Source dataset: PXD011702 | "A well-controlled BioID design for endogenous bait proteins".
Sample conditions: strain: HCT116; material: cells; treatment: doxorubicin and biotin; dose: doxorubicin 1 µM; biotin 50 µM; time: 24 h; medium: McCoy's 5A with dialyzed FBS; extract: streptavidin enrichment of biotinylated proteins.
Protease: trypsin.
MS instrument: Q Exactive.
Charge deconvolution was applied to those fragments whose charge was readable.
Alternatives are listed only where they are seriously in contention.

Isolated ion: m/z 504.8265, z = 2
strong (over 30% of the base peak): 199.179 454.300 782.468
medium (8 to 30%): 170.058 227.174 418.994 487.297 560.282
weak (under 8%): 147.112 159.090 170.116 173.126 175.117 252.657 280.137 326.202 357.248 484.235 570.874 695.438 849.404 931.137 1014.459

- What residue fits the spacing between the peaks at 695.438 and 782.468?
  Gap: 87.030 | Match: serine (S) | Residue mass: 87.032

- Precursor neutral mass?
  Neutral mass = 2 × (m/z − 1.00728) = 1007.638 Da.

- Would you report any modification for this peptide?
  No, none.

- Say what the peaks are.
  147.112 = y1 +K | 357.248 = y3 +PL | 454.300 = y4 +P | 695.438 = y7 +AGL | 782.468 = y8 +S | 227.174 = b2 +LI | 199.179 = a2

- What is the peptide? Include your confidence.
  * LISAGLPPLK (confident)

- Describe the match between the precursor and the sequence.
  We calculate m/z 504.8262, so the error is +0.5 ppm.

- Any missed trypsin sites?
  It has none.

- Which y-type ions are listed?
  y1, y3, y4, y7 and y8.

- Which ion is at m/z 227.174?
  m/z 227.174 corresponds to b2, i.e. the first 2 residues (LI), charge 1+.